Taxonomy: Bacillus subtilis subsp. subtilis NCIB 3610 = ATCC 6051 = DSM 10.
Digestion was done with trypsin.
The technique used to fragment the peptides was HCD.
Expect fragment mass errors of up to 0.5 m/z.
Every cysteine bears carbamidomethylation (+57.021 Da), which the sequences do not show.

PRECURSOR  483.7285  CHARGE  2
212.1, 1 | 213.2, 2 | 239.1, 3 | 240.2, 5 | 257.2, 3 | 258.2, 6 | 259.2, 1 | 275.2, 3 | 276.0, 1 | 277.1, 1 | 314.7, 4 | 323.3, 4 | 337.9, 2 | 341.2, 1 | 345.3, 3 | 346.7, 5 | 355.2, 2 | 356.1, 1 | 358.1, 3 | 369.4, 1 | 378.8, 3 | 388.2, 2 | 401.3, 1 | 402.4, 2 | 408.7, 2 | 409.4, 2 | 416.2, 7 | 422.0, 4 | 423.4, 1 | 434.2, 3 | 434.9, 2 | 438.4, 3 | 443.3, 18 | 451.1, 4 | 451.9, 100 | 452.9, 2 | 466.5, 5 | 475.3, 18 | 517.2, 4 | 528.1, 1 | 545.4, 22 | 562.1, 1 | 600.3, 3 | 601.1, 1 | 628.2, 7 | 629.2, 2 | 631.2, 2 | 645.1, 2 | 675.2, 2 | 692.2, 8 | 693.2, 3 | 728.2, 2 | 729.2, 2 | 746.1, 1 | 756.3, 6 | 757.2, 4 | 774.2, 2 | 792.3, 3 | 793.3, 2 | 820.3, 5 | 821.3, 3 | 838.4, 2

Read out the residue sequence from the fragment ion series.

In neutral form, the 2+ precursor at m/z 483.7285 has a mass of 965.442 Da.

Series: b; read from: N-terminus; start: a proton (1.007):
b? 345.3: +344.3 = a gap, not read here
b? 416.2: +70.9 = A
b? 545.4: +129.2 = E
b? 692.2: +146.8 = a mass that would fit F, or M(+15.99)
b? 820.3: +128.1 = K/Q
What is left from the last b ion to MH+ less water: 128.1 = K/Q

These steps get as far as <344.3>AE<146.8>(K/Q)(K/Q), leaving the gaps open.

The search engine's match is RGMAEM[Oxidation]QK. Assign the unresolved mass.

RGM weighs 344.163, for the gap of 344.3.
M[Oxidation] weighs 147.035, for the gap of 146.8.
The peptide's calculated mass is 965.442 Da.

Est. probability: 0.99
Annotation:
257.2 y2-H2O
258.2 y2-NH3
275.2 y2
345.3 b3
388.2 a4
416.2 b4
545.4 b5
692.2 b6
693.2 b6 isotope
820.3 b7
821.3 b7 isotope